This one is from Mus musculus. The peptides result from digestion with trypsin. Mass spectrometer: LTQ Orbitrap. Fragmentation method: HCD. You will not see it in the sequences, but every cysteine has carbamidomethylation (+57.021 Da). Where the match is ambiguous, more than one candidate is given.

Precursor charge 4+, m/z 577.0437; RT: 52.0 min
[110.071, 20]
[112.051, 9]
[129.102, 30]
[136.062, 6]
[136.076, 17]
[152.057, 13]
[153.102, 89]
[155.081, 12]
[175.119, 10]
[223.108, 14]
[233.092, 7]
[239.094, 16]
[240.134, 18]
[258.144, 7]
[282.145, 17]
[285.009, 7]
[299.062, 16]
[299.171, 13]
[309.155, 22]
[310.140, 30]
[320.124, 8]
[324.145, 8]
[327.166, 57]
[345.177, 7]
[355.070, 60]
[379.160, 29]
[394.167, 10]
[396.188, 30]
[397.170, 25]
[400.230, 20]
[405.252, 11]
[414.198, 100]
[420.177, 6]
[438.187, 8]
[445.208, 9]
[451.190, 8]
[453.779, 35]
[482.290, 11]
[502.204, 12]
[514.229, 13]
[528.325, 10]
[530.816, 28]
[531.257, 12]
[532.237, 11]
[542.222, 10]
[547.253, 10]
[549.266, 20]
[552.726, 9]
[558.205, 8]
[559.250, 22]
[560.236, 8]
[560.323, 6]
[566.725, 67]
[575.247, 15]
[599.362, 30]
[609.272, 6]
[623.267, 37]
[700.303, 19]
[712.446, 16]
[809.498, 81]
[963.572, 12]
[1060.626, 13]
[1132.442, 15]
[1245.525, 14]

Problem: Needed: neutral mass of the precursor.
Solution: (m/z − 1.00728) × 4 = 2304.146 Da.

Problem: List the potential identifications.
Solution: HWNHPDSEELPGPPIAKPQR, 99%

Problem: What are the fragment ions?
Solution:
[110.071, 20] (immonium H)
[112.051, 9] (?)
[129.102, 30] (?)
[136.062, 6] (?)
[136.076, 17] (?)
[152.057, 13] (?)
[153.102, 89] (?)
[155.081, 12] (?)
[175.119, 10] (y1+)
[223.108, 14] (?)
[233.092, 7] (?)
[239.094, 16] (?)
[240.134, 18] (?)
[258.144, 7] (?)
[282.145, 17] (?)
[285.009, 7] (?)
[299.062, 16] (?)
[299.171, 13] (?)
[309.155, 22] (?)
[310.140, 30] (?)
[320.124, 8] (?)
[324.145, 8] (b2+)
[327.166, 57] (?)
[345.177, 7] (?)
[355.070, 60] (?)
[379.160, 29] (?)
[394.167, 10] (b6++)
[396.188, 30] (?)
[397.170, 25] (?)
[400.230, 20] (y3+)
[405.252, 11] (y7++)
[414.198, 100] (?)
[420.177, 6] (b3-H2O+)
[438.187, 8] (b3+)
[445.208, 9] (?)
[451.190, 8] (?)
[453.779, 35] (y8++)
[482.290, 11] (y9++)
[502.204, 12] (b8++)
[514.229, 13] (?)
[528.325, 10] (y4+)
[530.816, 28] (y10++)
[531.257, 12] (?)
[532.237, 11] (?)
[542.222, 10] (?)
[547.253, 10] (a4+)
[549.266, 20] (?)
[552.726, 9] (?)
[558.205, 8] (internal PDSEE)
[559.250, 22] (?)
[560.236, 8] (?)
[560.323, 6] (?)
[566.725, 67] (b9++)
[575.247, 15] (b4+)
[599.362, 30] (y5+)
[609.272, 6] (?)
[623.267, 37] (b10++)
[700.303, 19] (b12++)
[712.446, 16] (y6+)
[809.498, 81] (y7+)
[963.572, 12] (y9+)
[1060.626, 13] (y10+)
[1132.442, 15] (b9+)
[1245.525, 14] (b10+)

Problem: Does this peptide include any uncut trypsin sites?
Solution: No.

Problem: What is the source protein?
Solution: Wings apart-like protein homolog (Wapl, Q65Z40), residues 568 to 587.

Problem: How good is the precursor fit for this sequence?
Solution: Calc. m/z 577.0423, error +2.5 ppm.